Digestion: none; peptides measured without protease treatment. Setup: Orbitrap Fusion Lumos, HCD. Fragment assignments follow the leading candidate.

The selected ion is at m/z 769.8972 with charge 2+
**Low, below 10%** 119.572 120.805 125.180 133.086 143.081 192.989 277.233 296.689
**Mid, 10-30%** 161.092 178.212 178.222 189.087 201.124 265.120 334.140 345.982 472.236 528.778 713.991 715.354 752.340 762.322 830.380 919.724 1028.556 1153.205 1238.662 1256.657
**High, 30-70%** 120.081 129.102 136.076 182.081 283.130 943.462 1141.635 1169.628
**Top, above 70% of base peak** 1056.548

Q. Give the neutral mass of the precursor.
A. The value is 1537.780 Da, the product of (m/z − 1.00728) and 2.

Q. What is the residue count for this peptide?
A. A total of 13 residues.

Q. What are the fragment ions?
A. y(1) 182.08, y(2) 283.13, b(6) 715.35, b(7) 830.38, b(8) 943.46, b(8)(2+) 472.24, b(9) 1056.55, b(9)(2+) 528.78, b(10) 1169.63, b(11) 1256.66, y(2)-H2O 265.12, b(11)-H2O 1238.66, a(9) 1028.56, a(10) 1141.64, internal-ST-CO 161.09, internal-ST 189.09, internal-IS 201.12, immonium F 120.08, immonium Y 136.08

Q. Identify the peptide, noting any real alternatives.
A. FQARPDDLLISTY
Confidence: 0.99